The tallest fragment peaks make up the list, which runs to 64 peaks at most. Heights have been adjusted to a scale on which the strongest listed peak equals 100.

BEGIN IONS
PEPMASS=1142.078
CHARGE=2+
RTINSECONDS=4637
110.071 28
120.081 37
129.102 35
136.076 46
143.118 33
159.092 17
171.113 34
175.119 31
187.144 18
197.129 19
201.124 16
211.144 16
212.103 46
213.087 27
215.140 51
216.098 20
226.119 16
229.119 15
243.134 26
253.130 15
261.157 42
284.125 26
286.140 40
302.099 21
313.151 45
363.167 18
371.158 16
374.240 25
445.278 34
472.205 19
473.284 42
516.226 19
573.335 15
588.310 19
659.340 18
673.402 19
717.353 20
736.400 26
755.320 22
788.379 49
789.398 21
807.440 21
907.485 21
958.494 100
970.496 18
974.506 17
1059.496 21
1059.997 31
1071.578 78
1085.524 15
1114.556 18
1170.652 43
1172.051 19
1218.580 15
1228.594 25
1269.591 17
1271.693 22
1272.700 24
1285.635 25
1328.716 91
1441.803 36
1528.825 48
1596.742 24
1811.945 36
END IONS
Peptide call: AVDADPDASLGTVLGIAEDALNR
Probability correct: 99%
Modifications: none
Explained intensity: 45%
Bond coverage: 14 of 22
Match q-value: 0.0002
Peak identities:
143.118 → a2
171.113 → b2
175.119 → y1
201.124 → internal SL
213.087 → internal DP
284.125 → internal ADP
286.140 → b3
302.099 → internal DAD
371.158 → internal PDAS
472.205 → b5
473.284 → y4
588.310 → y5
717.353 → y6
755.320 → b8
958.494 → y9
1071.578 → y10
1170.652 → y11
1271.693 → y12
1272.700 → y12 isotope
1328.716 → y13
1441.803 → y14
1528.825 → y15
1811.945 → y18

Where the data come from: The proteins were cleaved with trypsin. The mass spectrometer used was Orbitrap Exploris 480, with HCD as the fragmentation method.